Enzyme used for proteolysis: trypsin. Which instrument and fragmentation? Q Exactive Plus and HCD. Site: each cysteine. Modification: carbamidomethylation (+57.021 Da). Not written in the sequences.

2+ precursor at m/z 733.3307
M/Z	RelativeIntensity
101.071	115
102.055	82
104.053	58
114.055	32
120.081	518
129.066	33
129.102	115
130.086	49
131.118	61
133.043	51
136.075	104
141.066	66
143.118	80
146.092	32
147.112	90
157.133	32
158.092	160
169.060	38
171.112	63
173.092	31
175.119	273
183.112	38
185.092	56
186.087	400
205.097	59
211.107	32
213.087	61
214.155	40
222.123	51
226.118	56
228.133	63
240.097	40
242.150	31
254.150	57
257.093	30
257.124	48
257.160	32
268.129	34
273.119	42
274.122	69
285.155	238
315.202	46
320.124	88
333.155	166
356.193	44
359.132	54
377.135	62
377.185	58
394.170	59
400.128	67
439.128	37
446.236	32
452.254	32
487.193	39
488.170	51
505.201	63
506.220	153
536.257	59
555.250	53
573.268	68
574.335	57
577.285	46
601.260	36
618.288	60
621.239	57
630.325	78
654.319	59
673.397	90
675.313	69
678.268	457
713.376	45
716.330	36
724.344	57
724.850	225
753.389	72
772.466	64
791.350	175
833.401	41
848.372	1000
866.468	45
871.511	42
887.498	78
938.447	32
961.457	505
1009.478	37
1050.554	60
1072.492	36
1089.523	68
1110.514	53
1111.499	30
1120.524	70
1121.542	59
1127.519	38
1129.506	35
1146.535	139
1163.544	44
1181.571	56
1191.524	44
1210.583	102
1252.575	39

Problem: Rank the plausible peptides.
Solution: GDFGQLGLGDESDR
Confidence in the match: confident

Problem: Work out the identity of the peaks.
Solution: 175.119 y1, 506.220 y4, 678.268 y6, 791.350 y7, 848.372 y8, 961.457 y9, 1089.523 y10, 1146.535 y11, 320.124 b3, 505.201 b5, 618.288 b6, 675.313 b7, 158.092 y1-NH3, 273.119 y2-NH3, 1072.492 y10-NH3, 536.257 y10-H2O 2+, 1129.506 y11-NH3, 359.132 b4-H2O, 487.193 b5-H2O, 601.260 b6-NH3, 143.118 internal-LG-CO, 171.112 internal-LG, 186.087 internal-GQ, 205.097 internal-FG, 214.155 internal-QL-CO, 228.133 internal-GLG, 242.150 internal-QL, 333.155 internal-FGQ, 356.193 internal-GQLG, 446.236 internal-FGQL, 101.071 immonium Q, 102.055 immonium E, 120.081 immonium F
Looks chimeric with: QQCYDVVTNALR, 2+, precursor 733.86. Ions: 257.124 b2, 673.397 y6, 772.466 y7, 887.498 y8, 1050.554 y9, 1210.583 y10